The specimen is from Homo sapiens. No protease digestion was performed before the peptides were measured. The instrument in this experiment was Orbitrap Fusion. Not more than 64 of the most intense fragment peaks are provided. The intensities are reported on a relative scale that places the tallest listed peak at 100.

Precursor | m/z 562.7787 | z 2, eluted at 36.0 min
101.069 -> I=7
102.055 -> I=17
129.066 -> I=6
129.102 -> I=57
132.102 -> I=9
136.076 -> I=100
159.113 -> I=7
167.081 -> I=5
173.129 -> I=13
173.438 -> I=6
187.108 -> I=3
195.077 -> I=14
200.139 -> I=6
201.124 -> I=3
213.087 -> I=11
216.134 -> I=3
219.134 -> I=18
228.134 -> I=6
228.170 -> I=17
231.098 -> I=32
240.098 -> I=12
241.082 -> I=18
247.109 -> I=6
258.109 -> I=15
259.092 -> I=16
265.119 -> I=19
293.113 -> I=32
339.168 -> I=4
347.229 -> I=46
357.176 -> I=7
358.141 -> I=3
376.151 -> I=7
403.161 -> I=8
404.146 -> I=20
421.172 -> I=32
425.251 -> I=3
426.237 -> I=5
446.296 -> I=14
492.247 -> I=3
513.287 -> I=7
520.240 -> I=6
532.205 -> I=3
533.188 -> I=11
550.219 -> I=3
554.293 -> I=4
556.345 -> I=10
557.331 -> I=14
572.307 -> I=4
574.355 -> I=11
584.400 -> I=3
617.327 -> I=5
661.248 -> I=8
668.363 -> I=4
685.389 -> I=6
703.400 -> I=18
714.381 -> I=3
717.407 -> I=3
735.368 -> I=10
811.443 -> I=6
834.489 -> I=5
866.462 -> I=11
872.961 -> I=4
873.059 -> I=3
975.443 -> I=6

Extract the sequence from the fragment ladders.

The precursor sits at m/z 562.7787 with charge 2+, so the neutral mass is 1123.543 Da.

Here is the y series, read from the C-terminus and starting from water plus a proton (19.018):
y1 132.102: +113.084 = L/I
y2 219.134: +87.032 = S
y3 347.229: +128.095 = K
y4 446.296: +99.067 = V
y5 574.355: +128.059 = Q
y6 703.400: +129.045 = E
y7 866.462: +163.062 = Y
From the last y ion to the whole peptide (MH+): 258.09 = tentatively E + E

These steps get as far as <gap 258.09>YEQVKSL, leaving the gaps open. L is written for L/I.

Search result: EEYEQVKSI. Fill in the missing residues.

258.09 = EE (calculated 258.085)
Peptide mass: 1123.540 Da (calculated).

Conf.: 99%
Peak identities:
m/z 132.102: y1
m/z 219.134: y2
m/z 347.229: y3
m/z 446.296: y4
m/z 574.355: y5
m/z 703.400: y6
m/z 866.462: y7
m/z 259.092: b2
m/z 201.124: y2-H2O
m/z 556.345: y5-H2O
m/z 557.331: y5-NH3
m/z 685.389: y6-H2O
m/z 241.082: b2-H2O
m/z 404.146: b3-H2O
m/z 533.188: b4-H2O
m/z 661.248: b5-H2O
m/z 975.443: b8-H2O
m/z 102.055: a1
m/z 231.098: a2
m/z 200.139: internal-QV-CO
m/z 216.134: internal-KS
m/z 228.134: internal-QV
m/z 228.170: internal-VK
m/z 240.098: internal-EQ-H2O
m/z 258.109: internal-EQ
m/z 265.119: internal-EY-CO
m/z 293.113: internal-EY
m/z 339.168: internal-EQV-H2O
m/z 357.176: internal-EQV
m/z 403.161: internal-YEQ-H2O
m/z 421.172: internal-YEQ
m/z 520.240: internal-YEQV
m/z 101.069: imm. Q
m/z 136.076: imm. Y